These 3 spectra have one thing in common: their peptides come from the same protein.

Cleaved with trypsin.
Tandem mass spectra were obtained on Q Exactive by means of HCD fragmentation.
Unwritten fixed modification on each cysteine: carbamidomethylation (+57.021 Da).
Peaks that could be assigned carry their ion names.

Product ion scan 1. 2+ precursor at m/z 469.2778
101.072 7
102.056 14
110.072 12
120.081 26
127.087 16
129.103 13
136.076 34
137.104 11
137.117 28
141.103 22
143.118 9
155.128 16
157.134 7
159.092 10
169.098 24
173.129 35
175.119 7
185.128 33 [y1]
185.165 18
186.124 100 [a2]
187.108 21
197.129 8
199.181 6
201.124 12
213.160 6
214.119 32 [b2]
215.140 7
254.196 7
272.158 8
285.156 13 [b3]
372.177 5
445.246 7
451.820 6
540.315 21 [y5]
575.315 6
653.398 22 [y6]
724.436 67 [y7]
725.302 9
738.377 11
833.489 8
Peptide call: NVALGNAIR(+10)
Chance of being right: 99%
Also possible: -

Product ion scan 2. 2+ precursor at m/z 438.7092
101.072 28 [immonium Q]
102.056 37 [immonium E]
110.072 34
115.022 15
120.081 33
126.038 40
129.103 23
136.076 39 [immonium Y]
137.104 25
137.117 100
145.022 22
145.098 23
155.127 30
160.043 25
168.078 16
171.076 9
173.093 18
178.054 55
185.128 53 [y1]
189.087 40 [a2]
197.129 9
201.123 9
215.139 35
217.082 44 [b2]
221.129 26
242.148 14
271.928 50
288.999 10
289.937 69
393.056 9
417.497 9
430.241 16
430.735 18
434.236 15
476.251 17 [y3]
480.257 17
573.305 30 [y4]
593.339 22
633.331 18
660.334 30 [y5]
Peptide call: SESPYQR(+10)
Chance of being right: 98%
Also possible: -

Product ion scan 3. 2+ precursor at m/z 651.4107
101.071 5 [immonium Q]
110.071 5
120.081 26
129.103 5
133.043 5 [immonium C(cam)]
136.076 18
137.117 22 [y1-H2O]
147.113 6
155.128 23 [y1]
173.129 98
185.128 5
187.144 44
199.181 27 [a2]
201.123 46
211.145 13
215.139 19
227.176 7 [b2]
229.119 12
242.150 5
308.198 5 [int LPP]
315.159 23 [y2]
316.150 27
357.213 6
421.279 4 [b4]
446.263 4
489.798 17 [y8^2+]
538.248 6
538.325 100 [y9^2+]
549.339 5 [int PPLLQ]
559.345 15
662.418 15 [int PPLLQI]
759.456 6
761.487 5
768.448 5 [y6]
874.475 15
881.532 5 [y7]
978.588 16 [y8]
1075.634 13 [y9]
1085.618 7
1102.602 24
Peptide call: LLPPLLQIVCK(+8)
Chance of being right: 99%
Also possible: -

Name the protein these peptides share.
Importin-4 (IPO4, Q8TEX9, Homo sapiens).

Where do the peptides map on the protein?
NVALGNAIR (256-264), SESPYQR (363-369), LLPPLLQIVCK (391-401).

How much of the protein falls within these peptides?
27/1081 residues (2%).